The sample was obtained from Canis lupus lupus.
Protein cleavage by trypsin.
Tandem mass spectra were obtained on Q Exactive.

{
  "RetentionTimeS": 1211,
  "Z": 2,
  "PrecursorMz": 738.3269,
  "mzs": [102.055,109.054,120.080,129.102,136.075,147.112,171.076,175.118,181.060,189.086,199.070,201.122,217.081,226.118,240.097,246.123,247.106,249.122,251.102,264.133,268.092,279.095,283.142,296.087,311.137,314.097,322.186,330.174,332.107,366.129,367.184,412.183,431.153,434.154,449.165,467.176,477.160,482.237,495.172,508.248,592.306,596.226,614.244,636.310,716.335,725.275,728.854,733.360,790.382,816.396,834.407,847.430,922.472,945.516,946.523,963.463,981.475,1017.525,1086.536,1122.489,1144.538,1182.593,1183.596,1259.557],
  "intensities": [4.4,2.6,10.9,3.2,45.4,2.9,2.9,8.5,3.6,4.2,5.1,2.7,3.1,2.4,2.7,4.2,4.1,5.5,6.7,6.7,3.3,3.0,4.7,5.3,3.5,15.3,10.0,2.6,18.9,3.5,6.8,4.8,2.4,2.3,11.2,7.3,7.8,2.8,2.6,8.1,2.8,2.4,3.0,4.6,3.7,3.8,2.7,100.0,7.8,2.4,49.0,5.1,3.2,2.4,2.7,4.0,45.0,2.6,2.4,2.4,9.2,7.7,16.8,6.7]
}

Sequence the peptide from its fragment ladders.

At charge 2+, a precursor m/z of 738.3269 gives a neutral mass of 1474.639 Da.

y ladder from the C-terminus, baseline water + proton = 19.018:
y1 175.118: +156.100 = R
y2 322.186: +147.068 = F
y? 508.248: +186.062 = a gap that could be W, or A + D, or E + G
y? 636.310: +128.062 = Q
y? 733.360: +97.050 = P
y? 834.407: +101.047 = T
y? 981.475: +147.068 = F
y? 1144.538: +163.063 = Y
y? 1259.557: +115.019 = D
MH+ exceeds the last y ion by 216.09, corresponding to a gap that could be D + T, or E + S

Starting from a proton (1.007), the b series reads from the N-terminus:
b2 217.081: +216.074 = a gap that could be D + T, or E + S
b3 332.107: +115.026 = D
b4 495.172: +163.065 = Y

Combined: [216.074]DYFTPQ[186.062]FR. These steps give only the mass of each gap.

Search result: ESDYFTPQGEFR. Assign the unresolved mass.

ES accounts for the 216.074 gap (calc. 216.075).
GE accounts for the 186.062 gap (calc. 186.064).
Peptide mass: 1474.636 Da (calculated).

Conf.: 99%
Peak assignments: y1 +R at 175.118, y2 +F at 322.186, y4 +GE at 508.248, y5 +Q at 636.310, y6 +P at 733.360, y6++ at 367.184, y7 +T at 834.407, y8 +F at 981.475, y9 +Y at 1144.538, y10 +D at 1259.557, b2 +ES at 217.081, b3 +D at 332.107, b4 +Y at 495.172, y6-NH3 at 716.335, y7-H2O at 816.396, y8-H2O at 963.463, y8-H2O++ at 482.237, b2-H2O at 199.070, b3-H2O at 314.097, b4-H2O at 477.160, b6-H2O at 725.275, a1 at 102.055, a2 at 189.086, a4 at 467.176, int. PQ at 226.118, int. FT at 249.122, int. DY-CO at 251.102, int. DY at 279.095, int. YF-CO at 283.142, int. YF at 311.137, int. SDY at 366.129, int. YFT at 412.183, Imm-F at 120.080, Imm-Y at 136.075